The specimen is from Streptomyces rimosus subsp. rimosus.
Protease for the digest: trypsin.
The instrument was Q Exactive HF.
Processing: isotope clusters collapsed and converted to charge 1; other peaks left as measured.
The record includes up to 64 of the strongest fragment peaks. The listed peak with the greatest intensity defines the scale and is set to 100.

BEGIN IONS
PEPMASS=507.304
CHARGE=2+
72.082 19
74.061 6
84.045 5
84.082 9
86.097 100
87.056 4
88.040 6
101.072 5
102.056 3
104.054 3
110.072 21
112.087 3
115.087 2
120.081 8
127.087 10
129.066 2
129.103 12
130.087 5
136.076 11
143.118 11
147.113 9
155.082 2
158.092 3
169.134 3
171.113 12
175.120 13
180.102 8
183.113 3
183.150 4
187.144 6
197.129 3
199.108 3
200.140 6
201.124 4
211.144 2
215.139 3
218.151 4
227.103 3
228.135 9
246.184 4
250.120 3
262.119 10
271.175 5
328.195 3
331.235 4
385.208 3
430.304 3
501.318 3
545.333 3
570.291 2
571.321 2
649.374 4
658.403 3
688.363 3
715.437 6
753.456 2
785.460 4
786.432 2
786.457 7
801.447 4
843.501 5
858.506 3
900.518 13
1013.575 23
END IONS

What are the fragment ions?
147.113: y1 +K | 218.151: y2 +A | 331.235: y3 +I | 430.304: y4 +V | 545.333: y5 +D | 715.437: y7 +GI | 843.501: y9 +GA | 900.518: y10 +G | 171.113: b2 +IG | 228.135: b3 +G | 129.103: y1-H2O | 130.087: y1-NH3 | 201.124: y2-NH3 | 143.118: a2 | 200.140: a3 | 101.072: GA-CO internal | 129.066: GA internal | 385.208: GIDV internal | 72.082: V immonium | 84.082: K-NH3 immonium | 86.097: L/I immonium | 88.040: D immonium

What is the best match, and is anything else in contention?
IGGAGIDVIAK
Est. probability: 99%

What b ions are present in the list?
b2 and b3.

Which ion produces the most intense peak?
The identity of the m/z 86.097 peak is L/I immonium: the immonium ion of leucine or isoleucine.

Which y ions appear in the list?
y1, y2, y3, y4, y5, y7, y9 and y10.

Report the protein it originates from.
Glutamate synthase (NADPH) large chain (gltB1, A0ABY3ZAX9), residues 787 to 797.